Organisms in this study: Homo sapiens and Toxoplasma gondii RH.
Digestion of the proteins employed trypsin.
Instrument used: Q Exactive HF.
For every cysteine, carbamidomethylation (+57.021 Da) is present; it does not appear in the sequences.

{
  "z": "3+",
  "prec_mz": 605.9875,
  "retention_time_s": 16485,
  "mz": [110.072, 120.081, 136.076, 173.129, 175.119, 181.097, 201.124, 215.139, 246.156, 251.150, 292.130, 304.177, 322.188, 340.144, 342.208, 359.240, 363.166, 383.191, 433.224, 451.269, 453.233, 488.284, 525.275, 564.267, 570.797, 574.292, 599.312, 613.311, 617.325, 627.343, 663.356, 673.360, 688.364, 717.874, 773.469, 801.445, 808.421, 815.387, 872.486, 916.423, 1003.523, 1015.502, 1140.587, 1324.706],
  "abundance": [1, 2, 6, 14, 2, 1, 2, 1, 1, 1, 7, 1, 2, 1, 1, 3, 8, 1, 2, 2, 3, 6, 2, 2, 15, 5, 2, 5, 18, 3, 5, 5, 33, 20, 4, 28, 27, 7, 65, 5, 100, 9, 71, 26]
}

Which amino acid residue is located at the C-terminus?
Residue: arginine (R).

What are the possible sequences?
SLYQALHMALAEELAR
Est. probability: 99%

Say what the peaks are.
[(110.072, "imm H"), (136.076, "imm Y"), (173.129, "a2+"), (175.119, "y1+"), (201.124, "b2+"), (246.156, "y2+"), (251.150, "internal LH"), (292.130, "internal YQ"), (322.188, "internal ALH"), (340.144, "internal HMA"), (359.240, "y3+"), (363.166, "internal YQA"), (488.284, "y4+"), (570.797, "y10++"), (599.312, "y5-H2O+"), (617.325, "y5+"), (627.343, "y11++"), (688.364, "y6+"), (717.874, "y13-H2O++"), (801.445, "y7+"), (808.421, "y14++"), (872.486, "y8+"), (1003.523, "y9+"), (1015.502, "b9+"), (1140.587, "y10+"), (1324.706, "y12+")]

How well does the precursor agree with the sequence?
Error in ppm: +3.2 (calculated m/z 605.9856).

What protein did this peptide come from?
Pyruvate dehydrogenase E1 beta subunit,putative (BN1205_019750, B9Q6G0, Toxoplasma gondii), residues 142 to 157.

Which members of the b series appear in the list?
b2 and b9.

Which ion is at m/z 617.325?
m/z 617.325 corresponds to y5+, i.e. the last 5 residues (EELAR), charge 1+.